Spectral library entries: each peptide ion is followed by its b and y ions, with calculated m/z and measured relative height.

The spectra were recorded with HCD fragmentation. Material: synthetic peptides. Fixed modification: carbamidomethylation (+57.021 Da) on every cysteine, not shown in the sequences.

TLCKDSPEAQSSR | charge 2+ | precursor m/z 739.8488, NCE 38
175.119 100 y1
215.139 180 b2
262.151 40 y2
349.183 100 y3
375.170 70 b3
387.691 10 y7++
477.242 80 y4
548.279 280 y5
552.768 120 y10++
618.292 80 b5
632.783 180 y11++
677.321 90 y6
689.325 20 y12++
705.324 40 b6
774.374 749 y7
861.406 999 y8
976.433 969 y9
1104.528 380 y10
1264.559 320 y11

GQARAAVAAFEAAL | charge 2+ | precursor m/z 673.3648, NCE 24
132.102 50 y1
203.139 140 y2
274.176 70 y3
398.725 110 b9++
403.219 50 y4
472.259 260 b10++
484.263 20 b5
536.780 999 b11++
550.287 70 y5
555.300 40 b6
572.299 989 b12++
607.817 310 b13++
621.324 10 y6
654.368 130 b7
692.361 20 y7
725.405 120 b8
796.442 280 b9
943.511 130 b10
1072.553 140 b11
1143.591 110 b12
1214.628 20 b13

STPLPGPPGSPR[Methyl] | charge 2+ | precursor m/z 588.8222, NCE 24
189.087 30 b2
286.140 100 b3
312.677 50 y6++
389.714 889 y8++
399.224 220 b4
446.256 20 y9++
494.782 749 y10++
496.277 10 b5
527.294 10 y5
545.306 20 y11++
553.298 10 b6
624.346 60 y6
681.368 50 y7
778.421 999 y8
891.505 20 y9
988.557 50 y10

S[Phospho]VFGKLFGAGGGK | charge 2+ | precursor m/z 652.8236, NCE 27
147.113 60 y1
204.134 50 y2
261.156 50 y3
267.074 100 b2
318.177 110 y4
389.214 100 y5
414.142 110 b3
417.745 30 y9++
446.236 270 y6
471.164 20 b4
519.790 999 y11++
569.324 230 y12++
593.304 380 y7
706.388 559 y8
712.343 50 b6
834.483 160 y9
859.411 40 b7
891.505 699 y10
1038.573 220 y11
1044.491 20 b10

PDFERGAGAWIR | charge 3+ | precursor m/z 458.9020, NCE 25
175.119 30 y1
213.087 80 b2
288.203 10 y2
387.182 20 b7++
443.754 30 y8++
451.212 10 b9++
474.282 30 y3
508.275 50 y9++
581.809 539 y10++
602.341 30 y5
639.323 999 y11++
730.399 10 y7

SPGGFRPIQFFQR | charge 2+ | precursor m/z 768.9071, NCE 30
175.119 809 y1
185.092 95 b2
303.178 48 y2
470.754 48 b9++
597.314 95 y4
602.305 523 b6
676.865 333 y11++
681.851 95 b12++
725.373 285 y5
935.510 999 y7
940.500 238 b9
1087.568 238 b10
1234.637 190 b11
1362.695 333 b12

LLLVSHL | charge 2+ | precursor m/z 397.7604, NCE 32
227.175 509 b2
269.161 929 y2
356.193 999 y3
455.261 519 y4
568.345 939 y5
681.429 220 y6

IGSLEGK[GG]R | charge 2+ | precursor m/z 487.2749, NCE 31
171.113 250 b2
175.119 70 y1
258.145 230 b3
302.164 10 y4++
358.706 50 y5++
371.229 10 b4
402.222 40 y6++
417.257 60 y2
430.733 50 y7++
474.278 659 y3
603.321 849 y4
716.405 280 y5
803.437 370 y6
860.458 999 y7